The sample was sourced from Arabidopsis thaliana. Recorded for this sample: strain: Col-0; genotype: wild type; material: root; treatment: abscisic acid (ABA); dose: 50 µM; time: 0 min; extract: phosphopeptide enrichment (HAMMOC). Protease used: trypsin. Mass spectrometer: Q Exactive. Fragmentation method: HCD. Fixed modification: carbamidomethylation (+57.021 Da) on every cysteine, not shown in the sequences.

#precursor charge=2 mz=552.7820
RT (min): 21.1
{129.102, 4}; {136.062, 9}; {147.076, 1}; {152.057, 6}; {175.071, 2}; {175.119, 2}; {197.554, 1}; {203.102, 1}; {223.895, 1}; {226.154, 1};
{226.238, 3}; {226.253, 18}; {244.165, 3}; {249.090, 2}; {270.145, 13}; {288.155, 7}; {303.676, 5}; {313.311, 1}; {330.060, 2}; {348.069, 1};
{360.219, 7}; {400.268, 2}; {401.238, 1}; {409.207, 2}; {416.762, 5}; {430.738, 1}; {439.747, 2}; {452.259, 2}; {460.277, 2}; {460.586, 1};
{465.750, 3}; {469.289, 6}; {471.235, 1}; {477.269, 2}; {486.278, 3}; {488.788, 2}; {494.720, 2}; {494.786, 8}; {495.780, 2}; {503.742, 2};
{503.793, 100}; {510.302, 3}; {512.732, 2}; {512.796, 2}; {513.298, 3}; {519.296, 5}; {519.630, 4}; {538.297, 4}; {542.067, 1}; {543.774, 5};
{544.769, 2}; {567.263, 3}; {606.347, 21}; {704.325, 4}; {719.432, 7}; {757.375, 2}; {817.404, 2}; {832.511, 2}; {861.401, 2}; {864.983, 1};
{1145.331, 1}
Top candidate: SSLLHS(ph)RPK, medium, 65%; else SSILHS(ph)RPK, very low, 30%
Neutral mass: 1103.549 Da
Fragment matches (best match):
* 129.102 = y(1)-H2O
* 147.076 = a(2)
* 175.071 = b(2)
* 226.154 = y(2)-H2O
* 244.165 = y(2)
* 270.145 = b(3)-H2O
* 288.155 = b(3)
* 303.676 = y(5)-H3PO4²⁺
* 360.219 = y(6)-H3PO4²⁺
* 400.268 = y(3)
* 401.238 = b(4)
* 409.207 = y(6)²⁺
* 416.762 = y(7)-H3PO4²⁺
* 430.738 = b(8)-H3PO4²⁺
* 460.277 = y(8)-H3PO4²⁺
* 465.750 = y(7)²⁺
* 469.289 = y(4)-H3PO4
* 503.793 = prec-H3PO4²⁺
* 510.302 = a(5)
* 538.297 = b(5)
* 543.774 = prec-H2O²⁺
* 567.263 = y(4)
* 606.347 = y(5)-H3PO4
* 704.325 = y(5)
* 719.432 = y(6)-H3PO4
* 817.404 = y(6)
* 832.511 = y(7)-H3PO4
* 861.401 = b(7)